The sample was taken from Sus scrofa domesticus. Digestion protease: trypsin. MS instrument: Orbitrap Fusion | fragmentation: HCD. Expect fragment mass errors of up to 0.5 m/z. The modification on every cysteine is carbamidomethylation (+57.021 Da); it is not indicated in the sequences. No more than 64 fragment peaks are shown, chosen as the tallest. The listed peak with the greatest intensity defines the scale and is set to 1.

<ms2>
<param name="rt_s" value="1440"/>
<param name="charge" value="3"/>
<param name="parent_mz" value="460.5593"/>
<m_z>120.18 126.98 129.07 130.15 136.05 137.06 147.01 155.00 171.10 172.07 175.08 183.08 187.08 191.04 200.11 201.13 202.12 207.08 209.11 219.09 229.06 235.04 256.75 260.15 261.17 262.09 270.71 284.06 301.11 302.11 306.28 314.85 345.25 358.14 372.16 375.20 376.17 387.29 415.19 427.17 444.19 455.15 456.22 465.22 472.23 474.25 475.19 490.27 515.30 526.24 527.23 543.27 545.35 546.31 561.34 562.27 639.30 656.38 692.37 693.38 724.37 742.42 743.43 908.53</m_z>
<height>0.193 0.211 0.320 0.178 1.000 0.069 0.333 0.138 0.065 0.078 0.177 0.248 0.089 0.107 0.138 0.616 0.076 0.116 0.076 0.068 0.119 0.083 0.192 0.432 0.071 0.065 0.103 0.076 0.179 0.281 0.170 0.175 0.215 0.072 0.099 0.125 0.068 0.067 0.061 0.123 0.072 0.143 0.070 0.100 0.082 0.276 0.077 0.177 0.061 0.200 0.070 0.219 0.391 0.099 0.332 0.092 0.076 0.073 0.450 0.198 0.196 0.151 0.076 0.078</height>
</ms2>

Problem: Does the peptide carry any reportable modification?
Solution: Modifications to report: none.

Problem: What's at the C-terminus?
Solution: K, that is, lysine.

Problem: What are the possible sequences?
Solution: {"GNYHAIYADDLK": 0.99}

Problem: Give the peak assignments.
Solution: {"129.07": "y(1)-H2O", "136.05": "imm Y", "147.01": "y(1)", "172.07": "b(2)", "260.15": "y(2)", "358.14": "y(3)-NH3", "375.20": "y(3)", "444.19": "a(4)", "455.15": "b(4)-NH3 or y(8)++", "472.23": "b(4)", "490.27": "y(4)", "526.24": "b(5)-NH3", "527.23": "b(5)-NH3 isotope", "543.27": "b(5)", "561.34": "y(5)", "562.27": "y(5) isotope", "639.30": "b(6)-NH3", "656.38": "b(6)", "724.37": "y(6)", "908.53": "y(8)"}

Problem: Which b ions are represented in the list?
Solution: b2, b4, b5 and b6.

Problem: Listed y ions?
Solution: y1, y2, y3, y4, y5, y6 and y8.

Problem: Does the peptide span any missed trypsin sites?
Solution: No site was missed.